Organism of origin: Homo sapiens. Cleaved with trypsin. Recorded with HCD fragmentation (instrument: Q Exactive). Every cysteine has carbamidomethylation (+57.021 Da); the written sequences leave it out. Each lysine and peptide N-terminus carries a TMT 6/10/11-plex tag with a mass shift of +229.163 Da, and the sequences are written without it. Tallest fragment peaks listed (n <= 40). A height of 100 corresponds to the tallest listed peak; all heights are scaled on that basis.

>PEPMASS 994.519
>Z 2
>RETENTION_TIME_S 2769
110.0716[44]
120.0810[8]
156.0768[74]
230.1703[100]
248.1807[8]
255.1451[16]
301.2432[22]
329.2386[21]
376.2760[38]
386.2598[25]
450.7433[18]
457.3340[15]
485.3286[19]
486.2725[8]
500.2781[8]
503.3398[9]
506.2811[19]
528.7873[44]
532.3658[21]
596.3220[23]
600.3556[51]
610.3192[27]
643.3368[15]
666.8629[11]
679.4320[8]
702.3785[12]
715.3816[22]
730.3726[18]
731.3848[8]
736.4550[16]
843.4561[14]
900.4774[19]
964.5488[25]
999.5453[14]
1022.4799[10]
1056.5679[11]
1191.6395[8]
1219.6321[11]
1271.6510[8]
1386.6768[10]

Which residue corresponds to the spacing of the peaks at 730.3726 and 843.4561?
Spacing 113.0835 -> leucine or isoleucine (L/I), residue mass 113.0841.

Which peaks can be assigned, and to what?
y1 +H at 156.0768; y2 +V at 255.1451; b2 +FE at 506.2811; b3 +H at 643.3368; b4 +S at 730.3726; b5 +L at 843.4561; b6 +G at 900.4774; b7 +V at 999.5453; b8 +G at 1056.5679; b8++ at 528.7873; b9 +Y at 1219.6321; b9++ at 610.3192; b10++ +L at 666.8629; b11++ +A at 702.3785; a9 at 1191.6395; immonium H at 110.0716; immonium F at 120.0810; whole tag at 230.1703

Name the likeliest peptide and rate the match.
FEHSLGVGYLAGCLVH
P(correct): 99%
Next best: none close

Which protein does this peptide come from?
Deoxynucleoside triphosphate triphosphohydrolase SAMHD1 (SAMHD1, Q9Y3Z3), residues 165 to 180.

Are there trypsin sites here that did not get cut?
None.

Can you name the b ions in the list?
b2, b3, b4, b5, b6, b7, b8, b9, b10 and b11.

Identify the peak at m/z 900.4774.
m/z: 900.4774 | Ion: b6 | Description: the first 6 residues (FEHSLG), charge 1+